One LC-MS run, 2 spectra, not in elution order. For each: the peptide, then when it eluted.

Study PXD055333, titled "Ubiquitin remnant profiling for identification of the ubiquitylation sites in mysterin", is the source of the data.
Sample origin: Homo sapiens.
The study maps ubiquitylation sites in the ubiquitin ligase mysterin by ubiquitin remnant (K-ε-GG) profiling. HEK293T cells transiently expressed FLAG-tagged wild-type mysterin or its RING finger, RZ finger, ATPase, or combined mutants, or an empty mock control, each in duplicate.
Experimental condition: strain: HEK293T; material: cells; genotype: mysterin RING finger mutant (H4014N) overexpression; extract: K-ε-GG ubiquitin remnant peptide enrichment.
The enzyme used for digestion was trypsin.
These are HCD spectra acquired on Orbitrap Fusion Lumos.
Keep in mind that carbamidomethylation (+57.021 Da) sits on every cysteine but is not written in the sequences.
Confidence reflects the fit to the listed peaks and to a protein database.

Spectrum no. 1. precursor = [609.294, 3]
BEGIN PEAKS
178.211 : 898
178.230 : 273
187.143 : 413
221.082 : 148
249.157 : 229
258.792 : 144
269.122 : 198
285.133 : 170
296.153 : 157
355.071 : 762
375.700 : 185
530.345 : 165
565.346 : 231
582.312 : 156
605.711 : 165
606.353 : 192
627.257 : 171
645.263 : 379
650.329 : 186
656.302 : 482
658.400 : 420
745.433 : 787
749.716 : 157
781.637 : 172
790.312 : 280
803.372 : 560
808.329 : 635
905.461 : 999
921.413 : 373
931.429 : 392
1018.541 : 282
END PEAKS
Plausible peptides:
1. HFSGESYLCSGALK[+114.0429]R [almost certain, 99%]
Annotated peaks: b2+ (285.133); y3+ (530.345); y9-H2O++ (582.312); b6-H2O+ (627.257); b6+ (645.263); y5+ (658.400); y6+ (745.433); b7-H2O+ (790.312); b7+ (808.329); y7+ (905.461); b8+ (921.413); y8+ (1018.541)
Eluted at 53.3 min

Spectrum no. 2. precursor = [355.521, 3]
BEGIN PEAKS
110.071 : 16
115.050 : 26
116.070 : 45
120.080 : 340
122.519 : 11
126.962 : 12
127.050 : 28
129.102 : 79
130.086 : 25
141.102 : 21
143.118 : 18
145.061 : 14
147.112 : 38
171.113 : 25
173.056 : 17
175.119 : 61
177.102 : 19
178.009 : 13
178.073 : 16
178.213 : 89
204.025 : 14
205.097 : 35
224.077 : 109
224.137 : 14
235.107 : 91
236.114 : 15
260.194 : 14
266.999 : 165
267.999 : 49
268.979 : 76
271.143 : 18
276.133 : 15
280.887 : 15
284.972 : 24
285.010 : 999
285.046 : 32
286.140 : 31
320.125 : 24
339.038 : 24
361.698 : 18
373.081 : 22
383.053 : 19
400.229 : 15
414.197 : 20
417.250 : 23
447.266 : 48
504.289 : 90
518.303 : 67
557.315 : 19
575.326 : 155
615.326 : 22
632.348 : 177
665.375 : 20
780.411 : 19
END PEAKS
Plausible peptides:
1. LGDFGASK[+114.0429]R [almost certain, 99%]
Annotated peaks: imm F (120.080); a2+ (143.118); b2+ (171.113); y1+ (175.119); internal FGA (276.133); b3+ (286.140); internal GDF (320.125); y2-NH3+ (400.229); y3+ (504.289); y4-H2O+ (557.315); y4+ (575.326); y5-NH3+ (615.326); y5+ (632.348)
Eluted at 38.8 min